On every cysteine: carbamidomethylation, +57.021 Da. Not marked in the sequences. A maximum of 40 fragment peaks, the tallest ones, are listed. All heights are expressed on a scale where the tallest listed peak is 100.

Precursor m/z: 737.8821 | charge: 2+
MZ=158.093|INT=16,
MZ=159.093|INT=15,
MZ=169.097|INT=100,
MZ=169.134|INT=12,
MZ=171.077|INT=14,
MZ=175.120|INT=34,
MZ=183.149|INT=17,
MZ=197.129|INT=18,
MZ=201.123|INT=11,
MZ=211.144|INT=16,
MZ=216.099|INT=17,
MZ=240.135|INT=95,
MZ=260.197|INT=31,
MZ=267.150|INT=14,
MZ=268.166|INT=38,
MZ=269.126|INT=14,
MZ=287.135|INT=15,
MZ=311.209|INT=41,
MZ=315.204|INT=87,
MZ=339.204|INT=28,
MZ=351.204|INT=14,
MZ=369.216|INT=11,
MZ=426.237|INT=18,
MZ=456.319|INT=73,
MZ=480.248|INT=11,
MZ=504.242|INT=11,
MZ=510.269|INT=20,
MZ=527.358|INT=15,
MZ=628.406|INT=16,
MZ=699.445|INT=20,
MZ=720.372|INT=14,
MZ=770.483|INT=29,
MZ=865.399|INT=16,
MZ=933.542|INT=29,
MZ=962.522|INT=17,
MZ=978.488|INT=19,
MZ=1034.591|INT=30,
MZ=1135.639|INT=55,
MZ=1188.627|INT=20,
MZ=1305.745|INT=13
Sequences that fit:
1. QSAPLIDFVNDQK	good, 90%
Mods: none
Molecular formula: C65H103N17O22
Theoretical neutral mass: 1473.7464 Da
Error: +2.2 ppm
Backbone bonds with an ion: 5 of 12
Measured neutral mass: 1473.750 Da
Residues whose order the peaks leave open: Q1-S2, P4-L5, D7-V9, N10-K13
Fragment matches:
b2	216.099
b3-H2O	269.126
b3	287.135
b5-NH3	480.248
y4	504.242
y7	865.399
y8	978.488
y10	1188.627

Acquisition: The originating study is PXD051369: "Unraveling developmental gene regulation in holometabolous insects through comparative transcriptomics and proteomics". Sample source (organism): Bombyx mori. Sample conditions: material: whole animal; time: pupa, day 3 post-pupation; stage: pupa. Enzymatic digestion was performed using trypsin. Instrument and fragmentation method: Orbitrap Exploris 480, HCD.